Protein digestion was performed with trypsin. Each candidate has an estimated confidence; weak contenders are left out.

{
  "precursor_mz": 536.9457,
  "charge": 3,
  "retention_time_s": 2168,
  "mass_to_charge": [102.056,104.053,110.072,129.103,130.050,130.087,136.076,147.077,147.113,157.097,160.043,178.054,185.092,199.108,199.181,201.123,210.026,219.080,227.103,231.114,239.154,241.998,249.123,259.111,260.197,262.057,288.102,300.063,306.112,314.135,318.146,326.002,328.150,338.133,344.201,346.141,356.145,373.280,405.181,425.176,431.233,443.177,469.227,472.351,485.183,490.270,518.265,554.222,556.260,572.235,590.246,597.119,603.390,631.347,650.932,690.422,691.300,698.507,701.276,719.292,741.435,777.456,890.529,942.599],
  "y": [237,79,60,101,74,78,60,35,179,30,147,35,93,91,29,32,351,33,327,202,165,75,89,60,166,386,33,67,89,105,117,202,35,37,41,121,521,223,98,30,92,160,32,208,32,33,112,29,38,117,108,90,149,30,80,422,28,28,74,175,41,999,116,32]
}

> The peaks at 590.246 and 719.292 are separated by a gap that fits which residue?
Measured gap 129.046 versus residue mass 129.043: a match to glutamate (E).

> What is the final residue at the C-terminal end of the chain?
K = lysine.

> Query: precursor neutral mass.
1607.815 Da. Working: subtract the proton mass 1.00728 from the m/z, then multiply by 3.

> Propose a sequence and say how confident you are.
EFSPEEISSMVLIK
Assignment confidence: secure, 99%

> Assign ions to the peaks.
[(777.46, "y7"), (356.15, "internal-PEE"), (690.42, "y6"), (227.10, "internal-PE"), (102.06, "a1"), (373.28, "y3"), (472.35, "y4"), (147.11, "y1"), (719.29, "b6"), (260.20, "y2"), (443.18, "internal-SPEE"), (603.39, "y5"), (346.14, "b3-H2O"), (572.24, "b5-H2O"), (318.15, "internal-SMV"), (590.25, "b5"), (314.14, "internal-SPE"), (129.10, "y1-H2O"), (405.18, "internal-SSMV"), (185.09, "internal-SP"), (431.23, "internal-SMVL"), (199.11, "internal-PE-CO"), (306.11, "internal-SSM"), (249.12, "a2"), (104.05, "immonium M"), (130.09, "y1-NH3"), (701.28, "b6-H2O"), (259.11, "b2-H2O"), (344.20, "internal-MVL"), (556.26, "internal-PEEIS"), (338.13, "internal-PEE-H2O"), (288.10, "internal-SSM-H2O"), (219.08, "internal-SM"), (469.23, "internal-PEEI"), (201.12, "internal-IS"), (157.10, "internal-SP-CO")]

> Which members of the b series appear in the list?
b5 and b6.

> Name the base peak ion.
For m/z 777.456, the assignment is y7: the last 7 residues (SSMVLIK), charge 1+.

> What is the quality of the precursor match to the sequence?
The mass error is +2.2 ppm, as the calculated m/z is 536.9445.

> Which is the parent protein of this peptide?
Heat shock protein ssa1, putative (ACA1_374380, L8GGZ4), residues 114 to 127.